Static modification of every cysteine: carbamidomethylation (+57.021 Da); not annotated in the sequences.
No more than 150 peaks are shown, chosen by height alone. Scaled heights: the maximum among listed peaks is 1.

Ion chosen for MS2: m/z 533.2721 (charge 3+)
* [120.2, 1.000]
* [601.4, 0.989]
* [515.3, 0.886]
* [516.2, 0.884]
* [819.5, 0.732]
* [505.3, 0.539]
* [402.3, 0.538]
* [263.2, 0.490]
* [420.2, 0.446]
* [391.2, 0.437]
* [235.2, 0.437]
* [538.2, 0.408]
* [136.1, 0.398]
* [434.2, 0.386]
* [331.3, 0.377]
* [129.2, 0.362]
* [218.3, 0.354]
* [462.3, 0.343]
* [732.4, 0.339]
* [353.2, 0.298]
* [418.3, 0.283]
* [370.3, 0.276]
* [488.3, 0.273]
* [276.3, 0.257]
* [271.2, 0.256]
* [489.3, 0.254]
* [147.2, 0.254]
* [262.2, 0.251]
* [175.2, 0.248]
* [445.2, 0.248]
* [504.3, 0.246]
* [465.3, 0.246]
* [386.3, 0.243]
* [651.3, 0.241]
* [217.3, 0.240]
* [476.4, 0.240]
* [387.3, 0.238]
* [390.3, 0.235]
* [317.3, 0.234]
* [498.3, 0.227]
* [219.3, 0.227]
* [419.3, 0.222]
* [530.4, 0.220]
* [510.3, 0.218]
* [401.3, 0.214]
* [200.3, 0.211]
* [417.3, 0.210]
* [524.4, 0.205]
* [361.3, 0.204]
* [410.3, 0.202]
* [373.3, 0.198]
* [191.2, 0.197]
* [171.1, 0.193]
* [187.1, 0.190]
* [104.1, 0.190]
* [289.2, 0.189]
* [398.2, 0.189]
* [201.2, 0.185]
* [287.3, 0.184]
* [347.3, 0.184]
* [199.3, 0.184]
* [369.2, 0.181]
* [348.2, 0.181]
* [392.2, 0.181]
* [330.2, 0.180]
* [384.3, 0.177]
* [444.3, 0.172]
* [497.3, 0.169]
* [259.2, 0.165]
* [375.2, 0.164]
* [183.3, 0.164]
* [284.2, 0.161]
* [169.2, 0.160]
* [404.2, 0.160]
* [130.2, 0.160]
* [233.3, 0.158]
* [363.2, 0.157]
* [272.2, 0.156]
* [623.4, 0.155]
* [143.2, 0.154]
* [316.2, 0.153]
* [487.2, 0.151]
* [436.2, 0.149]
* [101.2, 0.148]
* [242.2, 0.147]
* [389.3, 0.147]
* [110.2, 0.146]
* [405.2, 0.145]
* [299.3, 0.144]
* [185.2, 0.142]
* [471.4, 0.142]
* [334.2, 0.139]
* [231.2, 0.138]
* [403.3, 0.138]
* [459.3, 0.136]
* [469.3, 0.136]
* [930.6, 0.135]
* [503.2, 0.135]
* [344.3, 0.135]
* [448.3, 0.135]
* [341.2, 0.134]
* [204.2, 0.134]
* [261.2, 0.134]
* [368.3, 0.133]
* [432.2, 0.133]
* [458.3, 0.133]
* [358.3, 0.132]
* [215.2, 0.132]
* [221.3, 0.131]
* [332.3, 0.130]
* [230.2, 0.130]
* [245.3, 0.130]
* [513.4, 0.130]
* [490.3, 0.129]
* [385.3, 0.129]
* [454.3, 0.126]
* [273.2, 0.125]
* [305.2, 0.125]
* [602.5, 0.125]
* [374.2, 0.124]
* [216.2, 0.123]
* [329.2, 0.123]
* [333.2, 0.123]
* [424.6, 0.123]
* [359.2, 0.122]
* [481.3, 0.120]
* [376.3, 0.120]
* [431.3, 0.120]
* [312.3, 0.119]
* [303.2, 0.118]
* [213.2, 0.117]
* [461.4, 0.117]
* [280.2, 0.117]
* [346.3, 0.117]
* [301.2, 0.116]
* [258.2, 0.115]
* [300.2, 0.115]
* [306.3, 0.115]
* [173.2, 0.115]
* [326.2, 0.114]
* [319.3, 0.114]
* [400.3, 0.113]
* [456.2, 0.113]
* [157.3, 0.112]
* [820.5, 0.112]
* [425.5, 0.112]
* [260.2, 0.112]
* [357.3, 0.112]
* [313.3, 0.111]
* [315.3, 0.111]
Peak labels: [(147.2, "y1+"), (218.3, "y2+"), (331.3, "y3+"), (402.3, "y4+"), (530.4, "y5+"), (601.4, "y6+"), (732.4, "y7+"), (819.5, "y8+"), (263.2, "b2+"), (481.3, "b4+"), (538.2, "b5+"), (651.3, "b6+"), (434.2, "b8++"), (129.2, "y1-H2O+"), (235.2, "a2+"), (410.3, "b3+ or y8++"), (104.1, "imm. M"), (120.2, "imm. F"), (403.3, "y4+ 13C"), (602.5, "y6+ 13C"), (820.5, "y8+ 13C")]
Top hit: FDFAGLQSMAQALAK
Assignment confidence: confident, 99%
Lower-ranked matches: n/a
Modified residues: none
Molecular formula: C72H112N18O21S
Error: -1.6 ppm
Bond coverage: 12 of 14
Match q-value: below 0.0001
Neutral mass: 1596.794 Da
Order not fixed by the main ion series: F1-D2, F3-A4

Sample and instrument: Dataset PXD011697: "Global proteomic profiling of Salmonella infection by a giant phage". Biological source: Salmonella phage SPN3US. Sample details: material: cells; medium: M9CA medium with glucose. enzyme=trypsin. The mass spectrometer was Orbitrap Fusion Lumos. Fragments were measured at unit resolution, so match them within 0.5 m/z.